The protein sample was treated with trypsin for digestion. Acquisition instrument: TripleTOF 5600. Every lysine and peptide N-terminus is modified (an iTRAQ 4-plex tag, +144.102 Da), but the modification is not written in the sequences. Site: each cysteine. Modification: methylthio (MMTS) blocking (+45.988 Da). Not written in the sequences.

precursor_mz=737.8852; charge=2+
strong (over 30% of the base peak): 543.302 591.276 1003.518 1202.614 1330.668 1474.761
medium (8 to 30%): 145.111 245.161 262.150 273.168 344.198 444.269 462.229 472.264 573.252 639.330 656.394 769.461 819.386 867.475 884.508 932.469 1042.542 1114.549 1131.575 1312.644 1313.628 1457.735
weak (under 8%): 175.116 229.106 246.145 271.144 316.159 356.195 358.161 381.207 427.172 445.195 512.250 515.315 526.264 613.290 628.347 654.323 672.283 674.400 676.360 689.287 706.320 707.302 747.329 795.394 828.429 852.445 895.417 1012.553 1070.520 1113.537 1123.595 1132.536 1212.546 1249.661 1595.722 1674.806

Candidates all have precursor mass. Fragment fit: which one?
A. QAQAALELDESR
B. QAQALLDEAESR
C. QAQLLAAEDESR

B, QAQALLDEAESR. For the b and y ions, the match counts are 10 for A, 16 for B and 9 for C.

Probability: 0.99
Annotated peaks: tag ion at 145.111, y1 at 175.116, y2 at 262.150, b1 at 273.168, b2 at 344.198, internal LDE at 358.161, a3 at 444.269, y4 at 462.229, b3 at 472.264, b4-NH3 at 526.264, b4 at 543.302, y5-H2O at 573.252, y5 at 591.276, b5 at 656.394, b6 at 769.461, y7 at 819.386, b7-NH3 at 867.475, b7 at 884.508, y8 at 932.469, y9 at 1003.518, y10-H2O at 1113.537, y10-NH3 at 1114.549, y10 at 1131.575, y11 at 1202.614, precursor at 1474.761